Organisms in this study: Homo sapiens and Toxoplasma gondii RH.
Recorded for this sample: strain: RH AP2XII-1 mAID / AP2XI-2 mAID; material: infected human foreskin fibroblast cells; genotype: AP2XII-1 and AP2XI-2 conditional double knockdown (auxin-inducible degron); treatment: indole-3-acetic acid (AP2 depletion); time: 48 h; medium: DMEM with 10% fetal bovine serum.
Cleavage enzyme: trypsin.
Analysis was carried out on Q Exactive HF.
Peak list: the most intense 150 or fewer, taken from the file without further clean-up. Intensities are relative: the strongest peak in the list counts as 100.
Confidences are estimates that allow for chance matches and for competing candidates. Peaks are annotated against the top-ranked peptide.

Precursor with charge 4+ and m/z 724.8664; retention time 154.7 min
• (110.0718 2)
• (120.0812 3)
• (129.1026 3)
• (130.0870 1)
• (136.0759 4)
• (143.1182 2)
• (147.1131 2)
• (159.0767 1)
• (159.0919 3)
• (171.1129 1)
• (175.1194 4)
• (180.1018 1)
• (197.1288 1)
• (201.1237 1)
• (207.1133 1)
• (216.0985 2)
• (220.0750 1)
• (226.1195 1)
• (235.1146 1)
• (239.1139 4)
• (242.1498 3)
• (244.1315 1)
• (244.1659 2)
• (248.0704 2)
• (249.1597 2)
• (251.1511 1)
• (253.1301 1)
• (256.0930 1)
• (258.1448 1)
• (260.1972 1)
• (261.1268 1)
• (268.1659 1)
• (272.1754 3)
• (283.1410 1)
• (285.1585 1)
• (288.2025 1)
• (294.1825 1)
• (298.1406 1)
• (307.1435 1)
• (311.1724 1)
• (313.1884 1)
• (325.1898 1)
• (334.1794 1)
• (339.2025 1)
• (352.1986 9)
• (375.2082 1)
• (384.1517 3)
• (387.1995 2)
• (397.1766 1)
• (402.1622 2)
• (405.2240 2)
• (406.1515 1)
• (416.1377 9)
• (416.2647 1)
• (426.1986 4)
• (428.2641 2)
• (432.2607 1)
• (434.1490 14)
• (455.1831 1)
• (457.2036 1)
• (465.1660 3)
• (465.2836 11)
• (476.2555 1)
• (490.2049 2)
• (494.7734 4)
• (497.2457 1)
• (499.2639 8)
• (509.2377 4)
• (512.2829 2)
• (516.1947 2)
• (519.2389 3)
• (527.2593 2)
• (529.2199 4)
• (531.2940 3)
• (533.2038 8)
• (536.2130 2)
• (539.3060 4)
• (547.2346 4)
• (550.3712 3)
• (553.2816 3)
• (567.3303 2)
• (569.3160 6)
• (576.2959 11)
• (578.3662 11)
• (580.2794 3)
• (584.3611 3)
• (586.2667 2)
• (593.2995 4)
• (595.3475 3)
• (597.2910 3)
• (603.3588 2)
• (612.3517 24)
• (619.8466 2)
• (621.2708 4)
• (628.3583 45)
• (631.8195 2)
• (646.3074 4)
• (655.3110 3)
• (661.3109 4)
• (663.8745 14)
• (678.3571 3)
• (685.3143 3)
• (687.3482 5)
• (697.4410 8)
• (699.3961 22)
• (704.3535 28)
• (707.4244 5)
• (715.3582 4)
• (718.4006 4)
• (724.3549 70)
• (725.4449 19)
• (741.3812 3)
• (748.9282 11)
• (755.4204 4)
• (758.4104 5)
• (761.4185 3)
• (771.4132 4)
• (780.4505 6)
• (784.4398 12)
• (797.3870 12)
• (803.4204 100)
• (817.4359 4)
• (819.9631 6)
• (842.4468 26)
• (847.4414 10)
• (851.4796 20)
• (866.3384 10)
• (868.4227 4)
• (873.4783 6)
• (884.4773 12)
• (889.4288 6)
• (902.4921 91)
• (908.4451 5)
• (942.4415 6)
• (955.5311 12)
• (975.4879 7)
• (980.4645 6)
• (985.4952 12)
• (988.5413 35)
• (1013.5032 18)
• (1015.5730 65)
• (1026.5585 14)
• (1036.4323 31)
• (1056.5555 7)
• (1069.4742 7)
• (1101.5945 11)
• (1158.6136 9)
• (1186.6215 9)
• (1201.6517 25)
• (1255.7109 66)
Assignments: 1255.7109 -> y(12), 628.3583 -> y(12)(2+), 988.5413 -> y(9), 699.3961 -> y(14)(2+), 851.4796 -> y(8), 663.8745 -> y(13)(2+), 784.4398 -> y(16)(2+), 748.9282 -> y(15)(2+), 533.2038 -> b(5), 780.4505 -> y(7), 819.9631 -> y(17)(2+), 175.1194 -> y(1), 539.3060 -> y(5), 426.1986 -> int. PEAQ, 494.7734 -> y(9)(2+), 678.3571 -> y(28)(4+), 242.1498 -> int. AAV, 384.1517 -> b(4)-H2O, 619.8466 -> y(12)-NH3(2+), 402.1622 -> b(4), 110.0718 -> imm(H), 405.2240 -> int. PGLH, 159.0767 -> a(2), 226.1195 -> int. APG, 339.2025 -> int. VAAP, 298.1406 -> int. PEA, 268.1659 -> int. PGL, 313.1884 -> int. ALQ, 285.1585 -> int. QGV, 256.0930 -> b(3)-H2O
Peptide matches:
#1 DASQMPEAQTAGAAAVAAPGLHALQGVAHR (0.90)
PTMs: none | Chemical formula: C122H198N40O40S | Calculated monoisotopic mass: 2895.4410 Da | Explained intensity: 24% | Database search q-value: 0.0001 | Protein match: 2OG-Fe(II) oxygenase family protein (BN1205_084230, V4ZFB1) | Protein positions: 346-375 | Protein's organism: Toxoplasma gondii | Measured neutral mass: 2895.436 Da | Stretches of unproven order: D1-A2, S3-Q4, P6-A13, P19-L21, L24-Q25, G26-H29